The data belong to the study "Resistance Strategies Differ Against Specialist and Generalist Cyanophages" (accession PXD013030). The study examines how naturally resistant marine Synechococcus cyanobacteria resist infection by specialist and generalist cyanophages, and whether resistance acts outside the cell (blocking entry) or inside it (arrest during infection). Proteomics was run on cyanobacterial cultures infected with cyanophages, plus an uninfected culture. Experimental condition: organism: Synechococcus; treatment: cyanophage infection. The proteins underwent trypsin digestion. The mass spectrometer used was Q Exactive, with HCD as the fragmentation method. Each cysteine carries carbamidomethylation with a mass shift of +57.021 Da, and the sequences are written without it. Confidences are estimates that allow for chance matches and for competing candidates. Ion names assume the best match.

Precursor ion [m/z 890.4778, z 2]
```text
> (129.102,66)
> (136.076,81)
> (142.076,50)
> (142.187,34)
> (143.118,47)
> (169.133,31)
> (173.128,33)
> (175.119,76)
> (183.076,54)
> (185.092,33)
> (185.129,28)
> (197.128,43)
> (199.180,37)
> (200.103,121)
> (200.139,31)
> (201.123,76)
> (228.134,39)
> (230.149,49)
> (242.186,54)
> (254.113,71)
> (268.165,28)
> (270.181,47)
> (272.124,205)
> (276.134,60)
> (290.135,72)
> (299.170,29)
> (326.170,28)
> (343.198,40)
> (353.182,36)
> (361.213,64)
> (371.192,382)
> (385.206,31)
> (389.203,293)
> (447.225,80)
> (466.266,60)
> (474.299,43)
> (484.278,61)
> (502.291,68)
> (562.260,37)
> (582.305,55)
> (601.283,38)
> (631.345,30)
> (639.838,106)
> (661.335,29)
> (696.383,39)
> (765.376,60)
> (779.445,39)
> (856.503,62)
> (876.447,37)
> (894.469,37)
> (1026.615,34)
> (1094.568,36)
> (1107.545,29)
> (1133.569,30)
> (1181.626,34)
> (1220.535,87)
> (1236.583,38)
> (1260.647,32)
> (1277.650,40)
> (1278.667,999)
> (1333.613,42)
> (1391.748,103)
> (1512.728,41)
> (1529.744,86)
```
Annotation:
  173.128 internal TV-CO
  175.119 y(1)
  185.092 internal PS
  201.123 internal TV
  272.124 b(3)-H2O
  290.135 b(3)
  361.213 y(3)
  371.192 b(4)-H2O
  385.206 internal IPSS
  389.203 b(4)
  484.278 b(5)-H2O
  502.291 b(5)
  582.305 y(11)-H2O^2
  601.283 internal PSSLDT
  639.838 y(12)^2
  696.383 y(13)^2
  779.445 y(7)
  876.447 y(8)-H2O
  894.469 y(8)
  1094.568 y(10)
  1181.626 y(11)
  1260.647 y(12)-H2O
  1278.667 y(12)
  1391.748 y(13)
Sequence: STTVIPSSLDTVFASVR, probability 99%
Formula: C78H130N20O27; Calculated monoisotopic mass: 1778.9414 Da; Precursor error: -0.2 ppm; Explained intensity: 60%
Probably mixed in: AQFGIEMDFTPVIGCQDVVDYHK/3 at m/z 890.42, with b(2) 200.103, y(4) 562.260, y(10) 1220.535, y(11) 1333.613, y(13) 1529.744